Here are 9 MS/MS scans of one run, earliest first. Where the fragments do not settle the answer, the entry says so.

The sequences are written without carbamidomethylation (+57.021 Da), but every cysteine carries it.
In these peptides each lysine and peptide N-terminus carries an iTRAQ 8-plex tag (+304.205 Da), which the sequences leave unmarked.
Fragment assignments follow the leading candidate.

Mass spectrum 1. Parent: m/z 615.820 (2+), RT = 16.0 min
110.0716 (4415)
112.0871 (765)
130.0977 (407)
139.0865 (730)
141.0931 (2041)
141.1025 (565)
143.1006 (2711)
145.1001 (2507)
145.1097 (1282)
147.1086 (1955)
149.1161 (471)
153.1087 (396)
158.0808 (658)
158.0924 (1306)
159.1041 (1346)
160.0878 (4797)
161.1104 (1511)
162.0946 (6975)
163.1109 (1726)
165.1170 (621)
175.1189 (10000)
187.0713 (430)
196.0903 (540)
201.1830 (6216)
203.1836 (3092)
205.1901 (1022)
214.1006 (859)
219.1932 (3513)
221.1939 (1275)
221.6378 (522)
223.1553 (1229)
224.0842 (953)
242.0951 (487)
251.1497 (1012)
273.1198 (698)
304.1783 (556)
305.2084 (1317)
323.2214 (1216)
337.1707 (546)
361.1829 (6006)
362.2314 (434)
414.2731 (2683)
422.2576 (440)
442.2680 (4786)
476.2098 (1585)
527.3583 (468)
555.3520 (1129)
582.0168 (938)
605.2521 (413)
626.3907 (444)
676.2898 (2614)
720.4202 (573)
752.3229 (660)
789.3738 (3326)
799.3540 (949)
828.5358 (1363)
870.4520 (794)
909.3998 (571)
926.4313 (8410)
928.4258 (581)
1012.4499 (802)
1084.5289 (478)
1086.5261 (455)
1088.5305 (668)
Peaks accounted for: 110.07 imm(H), 112.09 imm(R-NH3), 158.09 y1-NH3, 175.12 y1, 273.12 y2-NH3, 361.18 y3, 414.27 a1, 442.27 b1, 476.21 y4, 527.36 a2, 555.35 b2, 605.25 y5, 626.39 b3, 676.29 y6, 789.37 y7
Candidate: HIAEDADR
How sure: 99%
PTMs: only the fixed ones; Molecular formula: C44[13C]7H83N16[15N]O18; Calculated mass: 1229.6307 Da; Protein: Tropomyosin alpha-1 chain (TPM1, P09493); Protein positions: 153-160; Protein's organism: Homo sapiens

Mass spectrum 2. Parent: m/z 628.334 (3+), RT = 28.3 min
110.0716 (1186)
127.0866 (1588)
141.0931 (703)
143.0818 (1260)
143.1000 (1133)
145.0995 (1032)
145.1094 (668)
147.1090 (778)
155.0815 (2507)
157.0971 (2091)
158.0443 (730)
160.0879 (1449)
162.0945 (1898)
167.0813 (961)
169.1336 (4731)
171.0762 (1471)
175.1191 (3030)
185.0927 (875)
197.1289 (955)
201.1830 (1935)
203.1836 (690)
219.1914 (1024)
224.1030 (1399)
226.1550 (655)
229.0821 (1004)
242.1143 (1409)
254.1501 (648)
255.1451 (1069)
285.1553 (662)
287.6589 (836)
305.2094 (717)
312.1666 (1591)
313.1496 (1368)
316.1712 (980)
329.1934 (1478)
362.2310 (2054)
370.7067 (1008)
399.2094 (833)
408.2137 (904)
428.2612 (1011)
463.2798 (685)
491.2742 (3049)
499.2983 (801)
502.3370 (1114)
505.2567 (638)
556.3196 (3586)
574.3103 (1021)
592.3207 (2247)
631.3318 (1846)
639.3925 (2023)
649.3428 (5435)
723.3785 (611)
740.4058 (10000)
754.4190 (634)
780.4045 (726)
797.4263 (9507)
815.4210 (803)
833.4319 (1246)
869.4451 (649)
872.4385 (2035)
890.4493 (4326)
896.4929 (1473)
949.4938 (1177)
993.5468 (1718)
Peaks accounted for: 127.09 internal GP-CO, 143.08 internal GP[Oxidation]-CO, 155.08 internal GP, 157.10 internal VG, 167.08 internal PS-H2O, 169.13 internal PV-CO, 171.08 internal GP[Oxidation], 175.12 y1, 185.09 internal PS, 197.13 internal PV, 224.10 internal GPS-H2O, 242.11 internal GPS, 254.15 internal GPV, 255.15 y2-NH3, 285.16 internal GAVG, 312.17 y3-NH3, 313.15 internal P[Oxidation]AGA, 329.19 y3, 362.23 b1, 370.71 y8(2+), 428.26 y4, 463.28 a2, 491.27 b2, 499.30 y5, 556.32 y6, 574.31 b3-H2O, 592.32 b3, 631.33 b4-H2O, 649.34 b4, 723.38 y8-NH3, 740.41 y8, 780.40 y9-NH3, 797.43 y9, 815.42 b6-H2O, 833.43 b6, 872.44 b7-H2O, 890.45 b7, 896.49 y10, 993.55 y11
Candidate: GETGPSGPVGP[Oxidation]AGAVGPR
How sure: 75%

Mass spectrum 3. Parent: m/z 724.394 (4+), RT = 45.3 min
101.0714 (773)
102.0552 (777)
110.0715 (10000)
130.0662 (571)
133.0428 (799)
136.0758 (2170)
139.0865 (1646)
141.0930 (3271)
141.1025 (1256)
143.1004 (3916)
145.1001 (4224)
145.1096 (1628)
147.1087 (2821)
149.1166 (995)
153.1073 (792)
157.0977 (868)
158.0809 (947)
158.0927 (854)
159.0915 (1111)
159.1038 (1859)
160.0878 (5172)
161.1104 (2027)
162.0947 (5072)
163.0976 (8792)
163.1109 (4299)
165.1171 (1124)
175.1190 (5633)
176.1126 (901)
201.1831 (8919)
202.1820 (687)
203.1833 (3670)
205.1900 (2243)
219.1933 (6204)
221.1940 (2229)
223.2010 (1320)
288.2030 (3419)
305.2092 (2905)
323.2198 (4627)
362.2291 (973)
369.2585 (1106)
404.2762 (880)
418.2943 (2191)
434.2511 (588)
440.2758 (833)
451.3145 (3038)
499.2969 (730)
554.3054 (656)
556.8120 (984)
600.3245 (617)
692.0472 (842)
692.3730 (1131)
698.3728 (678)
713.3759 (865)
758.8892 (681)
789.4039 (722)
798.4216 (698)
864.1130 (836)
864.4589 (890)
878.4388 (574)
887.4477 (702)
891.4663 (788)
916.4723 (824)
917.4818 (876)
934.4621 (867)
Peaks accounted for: 102.06 imm(E), 133.04 imm(C(cam)), 158.09 y1-NH3, 175.12 y1, 305.21 intact tag, 369.26 b1(2+), 499.30 b3(2+), 556.81 b4(2+), 600.32 b5(2+), 789.40 y11-H2O(2+), 798.42 y11(2+), 891.47 y13(2+)
Candidate: KMEDSVGCLETAEEVKR isolated at M+1
How sure: 45%

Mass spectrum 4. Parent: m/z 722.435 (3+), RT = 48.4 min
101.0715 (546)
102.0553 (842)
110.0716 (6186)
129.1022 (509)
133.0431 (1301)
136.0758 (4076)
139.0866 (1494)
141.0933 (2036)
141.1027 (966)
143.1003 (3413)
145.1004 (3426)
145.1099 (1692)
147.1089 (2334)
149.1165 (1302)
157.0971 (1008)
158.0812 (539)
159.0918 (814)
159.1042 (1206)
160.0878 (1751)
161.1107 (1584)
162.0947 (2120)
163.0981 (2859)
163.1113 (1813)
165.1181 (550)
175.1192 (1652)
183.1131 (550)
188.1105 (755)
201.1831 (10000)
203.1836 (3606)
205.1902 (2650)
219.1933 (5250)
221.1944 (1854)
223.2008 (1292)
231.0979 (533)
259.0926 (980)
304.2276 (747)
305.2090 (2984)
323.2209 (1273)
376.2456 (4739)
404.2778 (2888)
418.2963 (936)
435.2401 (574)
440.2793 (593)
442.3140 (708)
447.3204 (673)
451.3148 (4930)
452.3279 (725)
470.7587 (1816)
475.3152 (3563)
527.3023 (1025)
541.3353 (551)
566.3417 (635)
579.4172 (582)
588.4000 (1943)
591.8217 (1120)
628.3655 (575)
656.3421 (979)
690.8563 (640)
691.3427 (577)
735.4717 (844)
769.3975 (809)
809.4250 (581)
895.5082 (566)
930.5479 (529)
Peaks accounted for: 133.04 imm(C(cam)), 305.21 intact tag, 376.25 b1, 442.31 y2(2+), 447.32 a2, 451.31 y1, 475.32 b2, 588.40 b3, 735.47 b4, 895.51 b5
Candidate: AVIFCLSADKK isolated at M+1
How sure: 99%
PTMs: only the fixed ones; Molecular formula: C77[13C]21H166N23[15N]3O25S; Calculated mass: 2163.2854 Da; Protein: Destrin (DSTN, P60981); Protein positions: 35-45; Protein's organism: Homo sapiens

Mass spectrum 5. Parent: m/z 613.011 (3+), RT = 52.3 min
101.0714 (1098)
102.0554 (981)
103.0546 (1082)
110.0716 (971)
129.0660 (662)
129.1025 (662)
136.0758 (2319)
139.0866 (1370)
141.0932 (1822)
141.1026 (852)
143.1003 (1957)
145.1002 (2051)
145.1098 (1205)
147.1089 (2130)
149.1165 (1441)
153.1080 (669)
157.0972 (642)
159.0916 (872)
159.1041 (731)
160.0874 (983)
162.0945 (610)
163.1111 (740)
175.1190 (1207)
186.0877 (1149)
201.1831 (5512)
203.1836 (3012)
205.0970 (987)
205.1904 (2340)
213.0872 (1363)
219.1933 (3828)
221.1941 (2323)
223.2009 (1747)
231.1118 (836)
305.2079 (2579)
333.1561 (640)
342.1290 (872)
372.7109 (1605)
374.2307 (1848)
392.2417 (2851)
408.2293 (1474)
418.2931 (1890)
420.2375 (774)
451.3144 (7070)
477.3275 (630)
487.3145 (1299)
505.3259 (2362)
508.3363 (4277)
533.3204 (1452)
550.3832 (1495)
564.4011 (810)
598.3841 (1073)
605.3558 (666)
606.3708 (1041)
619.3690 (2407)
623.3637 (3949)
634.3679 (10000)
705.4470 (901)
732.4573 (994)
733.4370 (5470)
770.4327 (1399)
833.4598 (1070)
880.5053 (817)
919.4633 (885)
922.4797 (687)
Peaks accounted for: 101.07 imm(Q), 102.06 imm(E), 333.16 internal FGQ, 392.24 b1, 451.31 y1, 477.33 a2, 487.31 b2-H2O, 505.33 b2, 508.34 y2, 605.36 y3-H2O, 606.37 a3, 623.36 y3, 634.37 b3, 733.44 b4, 770.43 y4, 880.51 b5
Candidate: SIEVFGQFN[Deamidated]GK isolated at M+2
How sure: 90%
PTMs: deamidation on N9; Molecular formula: C70[13C]14H131N19[15N]2O24; Calculated mass: 1834.0086 Da; Protein: Complement component C9 (C9, P02748); Protein positions: 66-76; Protein's organism: Homo sapiens

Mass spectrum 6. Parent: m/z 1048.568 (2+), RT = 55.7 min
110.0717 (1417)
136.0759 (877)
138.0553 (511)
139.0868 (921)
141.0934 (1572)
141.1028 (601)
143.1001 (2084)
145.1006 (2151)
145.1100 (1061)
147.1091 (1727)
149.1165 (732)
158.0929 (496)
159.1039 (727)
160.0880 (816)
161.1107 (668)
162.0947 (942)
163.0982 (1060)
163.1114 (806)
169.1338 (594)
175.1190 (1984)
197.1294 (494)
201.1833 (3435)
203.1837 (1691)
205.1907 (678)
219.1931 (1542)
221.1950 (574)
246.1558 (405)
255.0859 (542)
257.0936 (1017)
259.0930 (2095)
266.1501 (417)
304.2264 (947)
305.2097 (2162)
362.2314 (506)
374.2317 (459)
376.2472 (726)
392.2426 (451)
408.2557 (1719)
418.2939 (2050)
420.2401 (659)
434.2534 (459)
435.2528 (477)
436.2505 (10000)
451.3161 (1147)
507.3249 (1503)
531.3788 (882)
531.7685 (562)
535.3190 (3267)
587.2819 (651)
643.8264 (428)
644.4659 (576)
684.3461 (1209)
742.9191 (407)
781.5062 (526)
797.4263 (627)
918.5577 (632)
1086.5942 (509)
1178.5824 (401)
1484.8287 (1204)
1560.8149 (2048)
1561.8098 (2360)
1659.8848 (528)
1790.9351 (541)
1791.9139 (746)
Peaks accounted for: 136.08 imm(Y), 158.09 y1-NH3, 175.12 y1, 305.21 intact tag, 408.26 a1, 436.25 b1, 507.32 a2, 535.32 b2, 1178.58 y10, 1560.81 y14, 1561.81 y14 M+1, 1659.88 y15
Candidate: MVPVSVQQSLAAYNQR isolated at M+1
How sure: 60%

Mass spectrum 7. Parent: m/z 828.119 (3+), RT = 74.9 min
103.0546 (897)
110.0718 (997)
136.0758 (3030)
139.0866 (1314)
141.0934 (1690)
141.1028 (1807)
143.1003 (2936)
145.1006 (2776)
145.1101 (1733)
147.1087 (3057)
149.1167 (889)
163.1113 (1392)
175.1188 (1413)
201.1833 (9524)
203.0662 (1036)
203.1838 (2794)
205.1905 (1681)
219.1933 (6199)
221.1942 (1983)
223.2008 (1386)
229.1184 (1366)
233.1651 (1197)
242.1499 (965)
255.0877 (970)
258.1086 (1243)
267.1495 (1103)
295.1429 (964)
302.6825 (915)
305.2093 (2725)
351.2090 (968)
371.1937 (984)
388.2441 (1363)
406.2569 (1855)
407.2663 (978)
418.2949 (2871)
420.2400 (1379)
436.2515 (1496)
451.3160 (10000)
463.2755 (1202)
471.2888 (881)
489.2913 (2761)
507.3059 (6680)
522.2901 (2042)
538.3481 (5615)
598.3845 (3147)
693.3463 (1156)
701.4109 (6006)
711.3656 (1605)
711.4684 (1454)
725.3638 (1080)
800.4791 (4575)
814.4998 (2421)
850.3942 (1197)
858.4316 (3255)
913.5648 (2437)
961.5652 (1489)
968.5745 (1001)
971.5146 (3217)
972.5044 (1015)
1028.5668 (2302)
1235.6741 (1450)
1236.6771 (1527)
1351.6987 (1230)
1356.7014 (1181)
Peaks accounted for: 305.21 intact tag, 436.25 b1, 451.32 y1, 598.38 y2, 693.35 b4-H2O, 711.37 b4, 711.47 y3, 858.43 b5, 968.57 y5, 971.51 b6
Candidate: MSSTFIGNSTAIQELFK
How sure: 85%
PTMs: only the fixed ones; Molecular formula: C97[13C]14H180N26[15N]2O33S; Calculated mass: 2481.3399 Da

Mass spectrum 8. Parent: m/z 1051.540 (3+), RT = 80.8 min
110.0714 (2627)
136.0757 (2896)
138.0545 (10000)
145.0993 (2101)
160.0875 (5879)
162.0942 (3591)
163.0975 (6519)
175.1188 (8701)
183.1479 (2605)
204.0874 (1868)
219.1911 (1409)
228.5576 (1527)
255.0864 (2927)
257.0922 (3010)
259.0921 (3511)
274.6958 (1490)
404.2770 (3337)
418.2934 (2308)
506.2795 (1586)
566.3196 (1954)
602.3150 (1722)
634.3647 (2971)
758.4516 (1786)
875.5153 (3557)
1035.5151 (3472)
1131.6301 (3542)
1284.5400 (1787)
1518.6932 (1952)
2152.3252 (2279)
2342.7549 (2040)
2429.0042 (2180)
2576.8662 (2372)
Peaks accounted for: 136.08 imm(Y), 175.12 y1, 404.28 b1, 634.36 b3, 875.52 b5, 1035.52 y9, 1131.63 b7
Candidate: VTELQQQPLCTSVN[Deamidated]TIYDNAVQGLR
How sure: 65%
Alternative assignments: VTELQQQPLCTSVNTIYDNAVQGLR isolated at M+1 (prob. 20%)
A deamidated peptide is hard to tell from a heavier isotope of the unmodified one.
Protein: Leucine-rich repeat-containing protein 59 (LRRC59, Q96AG4); Protein positions: 268-292; Protein's organism: Homo sapiens

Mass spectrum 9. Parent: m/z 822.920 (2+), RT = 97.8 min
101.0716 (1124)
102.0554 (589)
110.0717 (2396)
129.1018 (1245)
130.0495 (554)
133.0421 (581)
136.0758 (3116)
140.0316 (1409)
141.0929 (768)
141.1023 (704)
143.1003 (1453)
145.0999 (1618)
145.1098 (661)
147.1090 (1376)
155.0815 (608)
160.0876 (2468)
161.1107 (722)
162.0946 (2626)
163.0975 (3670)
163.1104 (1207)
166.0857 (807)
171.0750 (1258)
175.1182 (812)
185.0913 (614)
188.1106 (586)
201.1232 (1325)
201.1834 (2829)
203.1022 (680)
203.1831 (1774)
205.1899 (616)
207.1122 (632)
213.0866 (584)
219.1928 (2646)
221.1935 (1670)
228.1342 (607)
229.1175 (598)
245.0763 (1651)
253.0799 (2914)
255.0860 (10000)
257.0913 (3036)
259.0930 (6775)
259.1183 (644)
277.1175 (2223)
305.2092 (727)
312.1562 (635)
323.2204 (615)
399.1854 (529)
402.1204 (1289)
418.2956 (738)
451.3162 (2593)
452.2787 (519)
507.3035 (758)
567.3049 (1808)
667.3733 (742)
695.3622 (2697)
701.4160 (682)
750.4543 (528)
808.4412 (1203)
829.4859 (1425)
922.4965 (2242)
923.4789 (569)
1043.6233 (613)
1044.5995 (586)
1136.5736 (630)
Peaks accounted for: 102.06 imm(E), 166.09 y1, 277.12 y2-H2O, 305.21 intact tag, 452.28 b1, 567.30 b2, 695.36 b4, 808.44 b5, 922.50 b6, 1136.57 b8
Candidate: FDGALNVDLTEF
How sure: 85%
PTMs: only the fixed ones; Molecular formula: C68[13C]7H113N16[15N]O24; Calculated mass: 1643.8350 Da

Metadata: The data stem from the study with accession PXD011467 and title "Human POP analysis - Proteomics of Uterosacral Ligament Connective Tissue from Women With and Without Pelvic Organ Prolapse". Species sampled: Homo sapiens. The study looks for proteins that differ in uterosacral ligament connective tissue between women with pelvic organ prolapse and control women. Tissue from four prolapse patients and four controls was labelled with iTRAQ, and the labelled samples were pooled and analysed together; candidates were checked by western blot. Sample conditions: material: uterosacral ligament connective tissue. Enzyme: trypsin. MS/MS acquired on Q Exactive.